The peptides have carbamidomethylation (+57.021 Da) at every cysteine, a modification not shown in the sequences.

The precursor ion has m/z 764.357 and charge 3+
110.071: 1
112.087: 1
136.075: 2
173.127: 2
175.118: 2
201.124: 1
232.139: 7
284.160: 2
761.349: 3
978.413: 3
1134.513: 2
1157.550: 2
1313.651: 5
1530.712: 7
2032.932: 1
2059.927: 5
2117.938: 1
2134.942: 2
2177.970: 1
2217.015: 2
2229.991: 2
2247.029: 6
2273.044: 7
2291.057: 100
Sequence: ISTVGYGYDRPIADNNTAEGR + a sodium ion in place of a proton (+21.982 Da) (site open)
ID confidence: 0.40
Precursor neutral mass: 2290.049 Da
Peak annotations:
imm. R-NH3 112.087
imm. Y 136.075
a(2) 173.127
y(1) 175.118
b(2) 201.124
y(2) 232.139
b(3)-H2O 284.160
y(7) 761.349
b(9) 978.413
b(10) 1134.513
y(11) 1157.550
y(12) 1313.651
b(14) 1530.712
b(19) 2059.927
y(20) 2177.970
precursor 2291.057

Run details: The digest was prepared with trypsin. These spectra were measured on Q Exactive. Fragment m/z values are singly charged equivalents where a charge could be assigned, and as recorded otherwise.